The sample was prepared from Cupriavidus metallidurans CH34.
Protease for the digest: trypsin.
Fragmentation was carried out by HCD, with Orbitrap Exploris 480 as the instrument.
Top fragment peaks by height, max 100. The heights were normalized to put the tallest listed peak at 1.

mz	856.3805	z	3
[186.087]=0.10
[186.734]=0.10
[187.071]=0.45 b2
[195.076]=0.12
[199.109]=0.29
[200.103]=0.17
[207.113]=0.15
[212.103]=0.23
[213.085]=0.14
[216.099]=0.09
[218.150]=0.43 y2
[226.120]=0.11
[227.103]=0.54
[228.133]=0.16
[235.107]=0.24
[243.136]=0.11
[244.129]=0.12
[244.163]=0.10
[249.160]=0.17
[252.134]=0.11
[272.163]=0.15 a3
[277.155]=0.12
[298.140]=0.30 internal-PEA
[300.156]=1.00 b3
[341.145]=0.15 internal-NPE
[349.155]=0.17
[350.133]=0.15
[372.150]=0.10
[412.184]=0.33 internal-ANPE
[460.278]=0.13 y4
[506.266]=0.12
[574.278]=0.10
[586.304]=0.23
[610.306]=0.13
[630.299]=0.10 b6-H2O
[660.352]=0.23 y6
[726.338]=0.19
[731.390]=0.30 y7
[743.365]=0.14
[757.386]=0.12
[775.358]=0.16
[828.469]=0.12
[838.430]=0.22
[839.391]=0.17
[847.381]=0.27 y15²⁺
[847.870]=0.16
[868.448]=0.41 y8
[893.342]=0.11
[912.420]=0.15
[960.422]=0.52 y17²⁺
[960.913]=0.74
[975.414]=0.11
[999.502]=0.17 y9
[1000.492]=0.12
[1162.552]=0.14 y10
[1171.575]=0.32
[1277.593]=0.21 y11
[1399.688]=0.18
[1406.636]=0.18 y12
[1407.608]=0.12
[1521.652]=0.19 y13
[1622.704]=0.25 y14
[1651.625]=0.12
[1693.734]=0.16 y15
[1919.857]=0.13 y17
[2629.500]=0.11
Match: DAIYANPEATDEDYMHAAELEAK
Reliability: 0.99
Formula: C110H163N27O42S
Precursor mass error: +1.1 ppm
Bonds covered: 15 of 22
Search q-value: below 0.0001
Protein: Probable ATP-binding protein YbiT (Rmet_1575, Q1LN18)
Position in protein: 100-122
Taxon: Cupriavidus metallidurans
Measured neutral mass: 2566.120 Da